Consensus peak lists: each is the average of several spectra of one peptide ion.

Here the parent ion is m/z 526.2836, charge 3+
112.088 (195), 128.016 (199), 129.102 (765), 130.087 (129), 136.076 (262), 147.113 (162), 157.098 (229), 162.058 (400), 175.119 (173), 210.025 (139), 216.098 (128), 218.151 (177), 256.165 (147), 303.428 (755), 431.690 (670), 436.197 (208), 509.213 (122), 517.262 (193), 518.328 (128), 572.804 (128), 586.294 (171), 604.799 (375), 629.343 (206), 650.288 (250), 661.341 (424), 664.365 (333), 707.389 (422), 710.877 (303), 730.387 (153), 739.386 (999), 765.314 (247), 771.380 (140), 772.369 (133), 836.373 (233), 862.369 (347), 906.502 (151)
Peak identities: 147.113 is y(1); 218.151 is y(2); 518.328 is y(5); 604.799 is y(11)²⁺; 661.341 is y(12)²⁺; 710.877 is y(13)²⁺; 739.386 is y(14)²⁺; 157.098 is b(2); 256.165 is b(3); 130.087 is y(1)-NH3; 572.804 is y(11)-CH4SO²⁺; 629.343 is y(12)-CH4SO²⁺; 707.389 is y(14)-CH4SO²⁺; 730.387 is y(14)-H2O²⁺; 129.102 is a(2)
Hits:
1) VGVIM(ox)QDKGDTAKAK (99%)
Formula: C66H117N19O23S
Theoretical neutral mass: 1575.8290 Da
Intensity explained: 47%
Cleavages seen: 7 of 14
Protein match: Cell division coordinator CpoB (cpoB, P45955)
Position in protein: 223-237
Organism: Escherichia coli

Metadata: Source organism: Escherichia coli. Fragmentation used: HCD.